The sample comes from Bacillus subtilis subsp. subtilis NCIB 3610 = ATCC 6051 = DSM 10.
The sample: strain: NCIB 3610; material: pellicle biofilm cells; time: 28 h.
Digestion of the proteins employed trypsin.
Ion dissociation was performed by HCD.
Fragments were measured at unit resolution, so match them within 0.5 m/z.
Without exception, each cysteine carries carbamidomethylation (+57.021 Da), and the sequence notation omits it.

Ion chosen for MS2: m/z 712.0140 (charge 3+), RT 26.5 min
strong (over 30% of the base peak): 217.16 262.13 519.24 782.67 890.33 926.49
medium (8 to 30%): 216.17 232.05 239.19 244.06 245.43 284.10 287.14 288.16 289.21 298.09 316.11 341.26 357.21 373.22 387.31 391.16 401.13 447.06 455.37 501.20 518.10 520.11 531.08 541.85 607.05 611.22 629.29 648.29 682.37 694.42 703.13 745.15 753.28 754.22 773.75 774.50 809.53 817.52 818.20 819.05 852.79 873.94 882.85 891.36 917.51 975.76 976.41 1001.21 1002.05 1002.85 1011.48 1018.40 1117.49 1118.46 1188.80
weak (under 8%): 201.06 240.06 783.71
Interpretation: IAVSEACTNAVQHAYKEDK [confident]
Elemental formula: C90H144N26O32S
Theoretical neutral mass: 2133.0161 Da
Error: +1.9 ppm
Bond coverage: 11 of 18
From protein: Serine-protein kinase RsbW (rsbW, P17904)
Organism: Bacillus subtilis
Neutral mass: 2133.020 Da
Ion assignments: y2-H2O (244.06), y2 (262.13), b3 (284.10), y3 (391.16), y4-H2O (501.20), y4 (519.24), y4 isotope (520.11), y5 (682.37), y6 (753.28), y6 isotope (754.22), y13^2 (782.67), y15^2 (882.85), y7 (890.33), y7 isotope (891.36), y8 (1018.40), y9 (1117.49), y9 isotope (1118.46)